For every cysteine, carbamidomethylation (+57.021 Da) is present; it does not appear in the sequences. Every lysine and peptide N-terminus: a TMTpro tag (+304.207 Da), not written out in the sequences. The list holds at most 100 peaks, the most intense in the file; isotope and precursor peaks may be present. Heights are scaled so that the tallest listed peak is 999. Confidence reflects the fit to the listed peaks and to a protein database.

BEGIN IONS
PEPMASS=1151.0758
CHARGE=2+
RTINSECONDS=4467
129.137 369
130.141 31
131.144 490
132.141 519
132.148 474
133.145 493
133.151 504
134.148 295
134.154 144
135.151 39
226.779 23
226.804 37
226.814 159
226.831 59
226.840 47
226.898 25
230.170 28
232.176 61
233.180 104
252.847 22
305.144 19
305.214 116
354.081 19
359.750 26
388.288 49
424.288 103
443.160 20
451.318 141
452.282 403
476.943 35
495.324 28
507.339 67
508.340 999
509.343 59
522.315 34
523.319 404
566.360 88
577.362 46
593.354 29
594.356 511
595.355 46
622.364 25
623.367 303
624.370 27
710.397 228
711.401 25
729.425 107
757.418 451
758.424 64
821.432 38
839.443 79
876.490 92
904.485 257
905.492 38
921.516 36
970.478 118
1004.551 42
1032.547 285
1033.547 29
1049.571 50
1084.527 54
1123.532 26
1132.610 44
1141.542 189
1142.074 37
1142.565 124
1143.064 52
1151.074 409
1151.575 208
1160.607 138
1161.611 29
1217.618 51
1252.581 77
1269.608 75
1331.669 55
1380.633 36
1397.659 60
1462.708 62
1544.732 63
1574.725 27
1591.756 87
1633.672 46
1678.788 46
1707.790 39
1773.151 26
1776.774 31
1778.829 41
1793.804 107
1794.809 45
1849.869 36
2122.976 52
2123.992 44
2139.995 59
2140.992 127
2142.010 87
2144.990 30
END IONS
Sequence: FAAYFQQGNMESN(deam)GK
Estimated probability: 0.99
Modifications: deamidation on N13
Monoisotopic mass: 2300.1393 Da
Error: -1.0 ppm
Backbone bonds with an ion: 14 of 14
Matched peaks: {"129.14": "reporter ion", "130.14": "reporter ion", "131.14": "reporter ion", "132.14": "reporter ion", "132.15": "reporter ion", "133.15": "reporter ion", "133.15": "reporter ion", "134.15": "reporter ion", "134.15": "reporter ion", "135.15": "reporter ion", "305.21": "cleaved tag", "424.29": "a1", "451.32": "y1", "452.28": "b1", "495.32": "a2", "508.34": "y2", "509.34": "y2 M+1", "523.32": "b2", "566.36": "a3", "594.36": "b3", "595.36": "b3 M+1", "623.37": "y3", "624.37": "y3 M+1", "710.40": "y4", "711.40": "y4 M+1", "729.43": "a4", "757.42": "b4", "758.42": "b4 M+1", "821.43": "y5-H2O", "839.44": "y5", "876.49": "a5", "904.49": "b5", "905.49": "b5 M+1", "970.48": "y6", "1004.55": "a6", "1032.55": "b6", "1033.55": "b6 M+1", "1084.53": "y7", "1123.53": "y8-H2O", "1132.61": "a7", "1141.54": "y8", "1142.07": "precursor-H2O^2", "1142.57": "precursor-NH3^2", "1143.06": "precursor-NH3^2 M+1", "1151.07": "precursor^2", "1151.58": "precursor^2 M+1", "1160.61": "b7", "1161.61": "b7 M+1", "1217.62": "b8", "1252.58": "y9-NH3", "1269.61": "y9", "1331.67": "b9", "1380.63": "y10-NH3", "1397.66": "y10", "1462.71": "b10", "1544.73": "y11", "1574.73": "b11-NH3", "1591.76": "b11", "1678.79": "b12", "1707.79": "y12", "1776.77": "b13-NH3", "1778.83": "y13", "1793.80": "b13", "1794.81": "b13 M+1", "1849.87": "y14"}

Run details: enzyme=trypsin. The experiment used Orbitrap Fusion Lumos as its mass spectrometer.